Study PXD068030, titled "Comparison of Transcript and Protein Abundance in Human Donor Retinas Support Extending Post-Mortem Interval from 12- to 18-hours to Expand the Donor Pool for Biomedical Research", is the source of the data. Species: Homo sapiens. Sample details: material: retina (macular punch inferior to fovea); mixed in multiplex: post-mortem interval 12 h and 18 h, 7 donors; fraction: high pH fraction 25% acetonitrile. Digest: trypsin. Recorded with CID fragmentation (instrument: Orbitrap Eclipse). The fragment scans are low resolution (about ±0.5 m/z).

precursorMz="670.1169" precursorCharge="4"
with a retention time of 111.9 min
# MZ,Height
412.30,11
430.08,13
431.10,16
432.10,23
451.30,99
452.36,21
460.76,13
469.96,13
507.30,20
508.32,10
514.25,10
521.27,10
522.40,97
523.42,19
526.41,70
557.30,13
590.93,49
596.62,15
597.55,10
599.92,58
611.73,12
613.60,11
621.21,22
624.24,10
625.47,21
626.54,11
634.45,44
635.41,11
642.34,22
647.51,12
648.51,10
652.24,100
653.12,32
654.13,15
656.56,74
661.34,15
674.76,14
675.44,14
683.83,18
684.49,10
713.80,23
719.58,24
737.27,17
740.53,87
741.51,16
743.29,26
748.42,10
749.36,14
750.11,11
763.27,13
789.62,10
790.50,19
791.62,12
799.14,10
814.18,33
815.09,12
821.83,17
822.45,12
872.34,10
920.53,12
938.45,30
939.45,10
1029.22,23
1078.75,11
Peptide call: (tmtpro)-QSSESDIESVIYTIEAVAK(tmtpro), confident
PTMs: a TMTpro tag on the N-terminus and a TMTpro tag on K19
Monoisotopic mass: 2676.4355 Da
Share of listed intensity explained: 42%
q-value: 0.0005
Organism: Homo sapiens
Neutral mass: 2676.438 Da
Identified fragments: y1 +K(tmtpro) (451.30) | y2 +A (522.40) | y8++ (599.92) | y9++ +I (656.56) | y11++ +SV (749.36) | y12++ +E (814.18) | b6 (938.45) | b9++ +IES (634.45) | b10++ +V (683.83) | b11++ +I (740.53) | b13++ +YT (872.34) | b16++ +IEA (1029.22) | b17++ +V (1078.75) | y1 isotope (452.36) | y2 isotope (523.42) | b6 isotope (939.45)